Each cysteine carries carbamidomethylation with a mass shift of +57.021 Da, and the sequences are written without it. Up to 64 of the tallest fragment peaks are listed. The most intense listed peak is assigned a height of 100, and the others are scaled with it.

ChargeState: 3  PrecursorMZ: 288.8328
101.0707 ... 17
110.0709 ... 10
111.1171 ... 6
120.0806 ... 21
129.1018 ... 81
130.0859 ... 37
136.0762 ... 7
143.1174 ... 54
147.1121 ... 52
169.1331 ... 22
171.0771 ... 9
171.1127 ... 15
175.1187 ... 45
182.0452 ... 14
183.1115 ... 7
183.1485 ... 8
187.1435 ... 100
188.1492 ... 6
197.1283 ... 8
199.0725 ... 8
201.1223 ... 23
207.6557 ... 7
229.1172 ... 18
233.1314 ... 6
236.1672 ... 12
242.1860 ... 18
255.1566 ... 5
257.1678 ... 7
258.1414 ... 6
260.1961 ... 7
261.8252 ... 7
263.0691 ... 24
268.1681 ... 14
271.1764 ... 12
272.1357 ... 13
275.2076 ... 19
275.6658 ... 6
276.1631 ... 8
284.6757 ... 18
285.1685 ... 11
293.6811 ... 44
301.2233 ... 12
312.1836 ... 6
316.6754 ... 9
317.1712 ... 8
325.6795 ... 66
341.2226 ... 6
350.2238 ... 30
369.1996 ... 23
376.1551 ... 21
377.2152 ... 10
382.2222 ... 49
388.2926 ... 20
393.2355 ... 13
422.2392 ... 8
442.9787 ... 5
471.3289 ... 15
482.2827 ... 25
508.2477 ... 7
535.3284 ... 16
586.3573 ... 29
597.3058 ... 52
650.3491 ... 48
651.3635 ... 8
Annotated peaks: y1 +K at 147.11, y2 +K at 275.21, y3 +I at 388.29, y4 +M[+15.9949] at 535.33, y4²⁺ at 268.17, y5 +D at 650.35, y5²⁺ at 325.68, y6²⁺ +L at 382.22, y1-H2O at 129.10, y1-NH3 at 130.09, y4-CH4SO at 471.33, y4-CH4SO²⁺ at 236.17, y5-CH4SO at 586.36, y5-CH4SO²⁺ at 293.68, y5-H2O²⁺ at 316.68, y5-NH3²⁺ at 317.17, y6-CH4SO²⁺ at 350.22, b2-H2O at 197.13, a2 at 187.14, int(LDM[+15.9949]) at 376.16, a2 iso1 at 188.15
Likeliest peptide: TLDM[+15.9949]IKK [confident]
PTMs: oxidation on M4
Molecular formula: C37H69N9O12S
Mass error: -2.4 ppm
Intensity explained: 53%
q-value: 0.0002
Source protein: Endoplasmin (Hsp90b1, G3HQM6)
Location: 468-474
Order taken from the database: none

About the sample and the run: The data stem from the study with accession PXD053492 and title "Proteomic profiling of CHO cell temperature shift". Material from Cricetulus griseus was analysed. Sample details: strain: CHO-K1 (monoclonal antibody producing); material: cells; medium: SFM-II; treatment: temperature shift to 31 °C. Proteins were proteolysed with trypsin. Fragmentation by HCD; spectra measured on Orbitrap Eclipse.